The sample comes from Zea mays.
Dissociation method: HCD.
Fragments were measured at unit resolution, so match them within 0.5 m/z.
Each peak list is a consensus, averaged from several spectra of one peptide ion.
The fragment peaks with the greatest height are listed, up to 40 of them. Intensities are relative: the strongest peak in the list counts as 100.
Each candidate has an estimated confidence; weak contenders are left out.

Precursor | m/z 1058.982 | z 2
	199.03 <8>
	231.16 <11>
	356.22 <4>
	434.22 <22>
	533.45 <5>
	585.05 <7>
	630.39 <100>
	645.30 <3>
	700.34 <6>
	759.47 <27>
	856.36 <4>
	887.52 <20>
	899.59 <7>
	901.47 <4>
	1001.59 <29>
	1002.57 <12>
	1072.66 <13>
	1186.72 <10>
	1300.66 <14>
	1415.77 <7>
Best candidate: ETVLGDSDNNANQEPVQMR (0.99)
Theoretical neutral mass: 2115.9491 Da
Share of listed intensity explained: 88%
Peaks accounted for:
m/z 231.16: b2+
m/z 434.22: y3+
m/z 533.45: y4+
m/z 585.05: y10-H2O++
m/z 630.39: y5+
m/z 759.47: y6+
m/z 887.52: y7+
m/z 1001.59: y8+
m/z 1002.57: y8+ 13C
m/z 1072.66: y9+
m/z 1186.72: y10+
m/z 1300.66: y11+
m/z 1415.77: y12+